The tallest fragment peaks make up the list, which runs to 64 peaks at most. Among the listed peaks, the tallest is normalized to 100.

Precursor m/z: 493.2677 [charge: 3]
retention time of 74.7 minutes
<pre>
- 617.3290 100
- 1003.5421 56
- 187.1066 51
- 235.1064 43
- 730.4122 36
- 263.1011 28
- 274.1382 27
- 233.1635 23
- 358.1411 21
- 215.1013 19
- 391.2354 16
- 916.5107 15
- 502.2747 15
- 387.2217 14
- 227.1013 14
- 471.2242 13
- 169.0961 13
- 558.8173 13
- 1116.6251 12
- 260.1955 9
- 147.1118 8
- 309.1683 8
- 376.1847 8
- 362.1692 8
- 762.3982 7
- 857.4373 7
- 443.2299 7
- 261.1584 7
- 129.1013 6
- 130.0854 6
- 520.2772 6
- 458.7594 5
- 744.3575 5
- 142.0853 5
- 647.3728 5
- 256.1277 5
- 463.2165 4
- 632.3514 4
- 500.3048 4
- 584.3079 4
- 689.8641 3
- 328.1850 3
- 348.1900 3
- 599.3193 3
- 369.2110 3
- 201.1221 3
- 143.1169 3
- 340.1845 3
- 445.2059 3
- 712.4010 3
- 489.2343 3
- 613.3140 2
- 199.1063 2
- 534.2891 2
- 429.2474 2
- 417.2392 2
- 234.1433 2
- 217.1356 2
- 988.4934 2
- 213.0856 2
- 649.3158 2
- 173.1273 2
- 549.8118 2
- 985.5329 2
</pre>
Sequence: VDFLSK(cm)LPEMLK
Reliability: 75%
Next best: -
Precursor neutral mass: 1476.781 Da
Peak identities:
- y1+, 147.11
- y2+, 260.20
- y3+, 391.24
- y4+, 520.28
- y5+, 617.33
- y5++, 309.17
- y6+, 730.41
- y7+, 916.51
- y7++, 458.76
- y8+, 1003.54
- y8++, 502.27
- y9+, 1116.63
- y9++, 558.82
- y10++, 632.35
- y11++, 689.86
- b2+, 215.10
- b3+, 362.17
- y1-H2O+, 129.10
- y1-NH3+, 130.09
- y5-H2O+, 599.32
- y6-H2O+, 712.40
- y8-H2O+, 985.53
- y9-H2O++, 549.81
- a2+, 187.11
- int. LS-CO, 173.13
- int. PE-CO, 199.11
- int. LS, 201.12
- int. PE, 227.10
- int. FL-CO, 233.16
- int. DF-CO, 235.11
- int. SK(cm)-H2O, 256.13
- int. FL, 261.16
- int. DF, 263.10
- int. SK(cm), 274.14
- int. LPE, 340.18
- int. FLS, 348.19
- int. PEM, 358.14
- int. LSK(cm)-H2O, 369.21
- int. DFL, 376.18
- int. LSK(cm), 387.22
- int. DFLS, 463.22
- int. LPEM, 471.22
- int. LSK(cm)L, 500.30
- int. FLSK(cm), 534.29

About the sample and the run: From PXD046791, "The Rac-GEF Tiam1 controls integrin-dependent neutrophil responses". The analysed material came from Mus musculus. Sample conditions: material: neutrophils; treatment: fMLP; bait GST-Rac1-G15A; extract: GST-Rac1-G15A pull-down, high-pH reversed-phase fractions. Protease for the digest: trypsin. The mass spectrometer used was Orbitrap Fusion Lumos, with HCD as the fragmentation method.